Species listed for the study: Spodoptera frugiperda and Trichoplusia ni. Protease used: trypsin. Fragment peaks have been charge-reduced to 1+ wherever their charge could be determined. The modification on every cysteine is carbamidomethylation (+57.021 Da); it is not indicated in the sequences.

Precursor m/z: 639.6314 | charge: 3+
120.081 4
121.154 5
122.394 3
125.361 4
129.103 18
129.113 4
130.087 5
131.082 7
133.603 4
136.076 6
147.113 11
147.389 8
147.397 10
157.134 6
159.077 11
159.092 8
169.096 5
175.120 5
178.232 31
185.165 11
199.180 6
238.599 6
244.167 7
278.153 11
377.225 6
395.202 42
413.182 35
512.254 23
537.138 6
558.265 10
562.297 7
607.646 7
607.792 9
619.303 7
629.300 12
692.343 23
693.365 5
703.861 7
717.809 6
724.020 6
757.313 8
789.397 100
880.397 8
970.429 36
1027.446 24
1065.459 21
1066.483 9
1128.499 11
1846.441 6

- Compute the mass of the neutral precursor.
  Take the m/z, subtract 1.00728, multiply what remains by 3, and you get 1915.872 Da.

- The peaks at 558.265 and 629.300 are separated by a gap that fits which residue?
  The spacing comes out at 71.035. That corresponds to alanine (A), residue mass 71.037.

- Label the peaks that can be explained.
  147.113 is y1 +K, 278.153 is y2 +M, 377.225 is y3 +V, 692.343 is y5 +WE, 789.397 is y6 +P, 395.202 is y6²⁺, 159.077 is b2 +AS, 558.265 is b5 +NER, 629.300 is b6 +A, 970.429 is b9 +PED, 1027.446 is b10 +G, 1128.499 is b11 +T, 129.103 is y1-H2O, 130.087 is y1-NH3, 131.082 is a2, 169.096 is internal-AP, 413.182 is internal-PWE, 512.254 is internal-PWEV, 129.113 is R immonium, 159.092 is W immonium

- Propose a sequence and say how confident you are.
  ASNERAPEDGTPWEVMK
Probability correct: 0.99
Runners-up: nothing close

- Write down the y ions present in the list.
  y1, y2, y3, y5 and y6.

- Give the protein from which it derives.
  Zinc finger CCHC domain-containing protein 9-like (LOC113507649, A0A7E5X0Y8, Trichoplusia ni), residues 12 to 28.